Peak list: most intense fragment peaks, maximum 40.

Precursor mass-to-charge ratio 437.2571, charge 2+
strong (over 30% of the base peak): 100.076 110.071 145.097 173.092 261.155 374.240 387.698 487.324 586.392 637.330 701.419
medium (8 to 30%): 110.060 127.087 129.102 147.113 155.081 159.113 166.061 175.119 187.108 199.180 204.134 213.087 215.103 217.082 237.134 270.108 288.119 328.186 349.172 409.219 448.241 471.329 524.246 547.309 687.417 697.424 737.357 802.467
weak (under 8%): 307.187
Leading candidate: ATDVLIGGK, firm
Modified residues: none | Formula: C38H68N10O13 | Monoisotopic mass: 872.4967 Da | Precursor error: +3.3 ppm
Matched peaks: y1-H2O at 129.102, a2 at 145.097, y1 at 147.113, b2-H2O at 155.081, b2 at 173.092, y2-NH3 at 187.108, y2 at 204.134, int DV at 215.103, int TD at 217.082, y3 at 261.155, b3-H2O at 270.108, b3 at 288.119, int DVL at 328.186, y4 at 374.240, y5 at 487.324, y6 at 586.392, y7 at 701.419, y8 at 802.467

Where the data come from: Proteins were subjected to digestion with trypsin. MS instrument: Orbitrap Exploris 480 | fragmentation: HCD.